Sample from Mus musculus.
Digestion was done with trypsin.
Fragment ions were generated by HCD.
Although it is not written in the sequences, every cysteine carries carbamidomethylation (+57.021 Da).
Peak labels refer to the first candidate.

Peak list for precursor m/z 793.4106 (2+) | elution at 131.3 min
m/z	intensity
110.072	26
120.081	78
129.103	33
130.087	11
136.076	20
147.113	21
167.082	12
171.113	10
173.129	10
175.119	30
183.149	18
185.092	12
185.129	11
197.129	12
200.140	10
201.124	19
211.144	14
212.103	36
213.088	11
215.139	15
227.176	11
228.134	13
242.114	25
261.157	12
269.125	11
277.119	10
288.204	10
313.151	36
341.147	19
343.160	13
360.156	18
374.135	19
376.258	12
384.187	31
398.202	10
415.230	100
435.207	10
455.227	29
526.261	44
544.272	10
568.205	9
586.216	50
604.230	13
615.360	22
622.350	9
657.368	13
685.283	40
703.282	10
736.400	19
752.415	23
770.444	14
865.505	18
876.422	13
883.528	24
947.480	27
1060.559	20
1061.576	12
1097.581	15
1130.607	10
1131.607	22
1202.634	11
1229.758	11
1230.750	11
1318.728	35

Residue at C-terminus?
Lysine, written K.

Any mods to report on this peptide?
Reportable modification: yes; cyclisation to pyroglutamate on the N-terminus.

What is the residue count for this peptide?
Residues: 14.

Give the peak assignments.
* 147.11 = y1
* 261.16 = y2
* 415.23 = y4
* 544.27 = y5
* 657.37 = y6
* 770.44 = y7
* 883.53 = y8
* 374.14 = b3
* 604.23 = b5
* 703.28 = b6
* 129.10 = y1-H2O
* 130.09 = y1-NH3
* 398.20 = y4-NH3
* 526.26 = y5-H2O
* 865.51 = y8-H2O
* 586.22 = b5-H2O
* 685.28 = b6-H2O
* 269.13 = internal PGN
* 120.08 = immonium F

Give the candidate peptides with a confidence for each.
[Gln->pyro-Glu]-QDFETVLLLEPGNK
ID confidence: 0.99
Could also be: none

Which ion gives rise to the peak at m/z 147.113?
The peak at m/z 147.113 is the ion y1, which here means the last residue (K), charge 1+.

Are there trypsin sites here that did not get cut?
None.

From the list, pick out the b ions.
b3, b5 and b6.

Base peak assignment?
Peak at m/z 415.230, assigned y4: the last 4 residues (PGNK), charge 1+.